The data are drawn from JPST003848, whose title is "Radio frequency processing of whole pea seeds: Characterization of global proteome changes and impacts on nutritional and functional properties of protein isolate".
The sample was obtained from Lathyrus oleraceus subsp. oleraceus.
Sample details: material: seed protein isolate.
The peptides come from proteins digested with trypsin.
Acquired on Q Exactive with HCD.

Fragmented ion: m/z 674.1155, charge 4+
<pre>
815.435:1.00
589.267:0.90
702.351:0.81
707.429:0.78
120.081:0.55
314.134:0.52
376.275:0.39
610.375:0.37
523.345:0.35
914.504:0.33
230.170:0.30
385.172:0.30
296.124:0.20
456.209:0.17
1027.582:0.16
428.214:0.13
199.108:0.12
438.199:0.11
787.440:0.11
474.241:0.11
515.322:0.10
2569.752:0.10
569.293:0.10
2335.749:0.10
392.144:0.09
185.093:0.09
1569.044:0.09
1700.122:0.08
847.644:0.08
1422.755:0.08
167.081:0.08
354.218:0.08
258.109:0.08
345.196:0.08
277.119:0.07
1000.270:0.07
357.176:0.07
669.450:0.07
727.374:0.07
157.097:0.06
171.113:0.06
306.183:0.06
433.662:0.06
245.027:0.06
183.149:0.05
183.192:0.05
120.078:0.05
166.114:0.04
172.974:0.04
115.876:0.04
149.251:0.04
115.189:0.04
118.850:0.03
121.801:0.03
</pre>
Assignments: 376.28 = y1, 523.35 = y2, 610.38 = y3, 707.43 = y4, 354.22 = y4++, 345.20 = b1, 474.24 = b2, 589.27 = b3, 702.35 = b4, 815.44 = b5, 914.50 = b6, 1027.58 = b7, 787.44 = a5, 157.10 = int PS-CO, 167.08 = int PS-H2O, 171.11 = int PT-CO, 185.09 = int PS, 199.11 = int PT, 258.11 = int DAA, 277.12 = int FE, 296.12 = int PTD-H2O, 314.13 = int PTD, 385.17 = int PTDA, 392.14 = int FED, 456.21 = int PTDAA, 569.29 = int PTDAAL, 120.08 = imm(F), 230.17 = intact tag
Candidates:
1. [+229.1629]-DEDLLVLPTDAALFEDPSFK[+229.1629] 0.99
Modified residues: a TMT 6/10/11-plex tag on the N-terminus and a TMT 6/10/11-plex tag on K20
Elemental formula: C118[13C]8H195N23[15N]2O39
Neutral mass: 2692.433 Da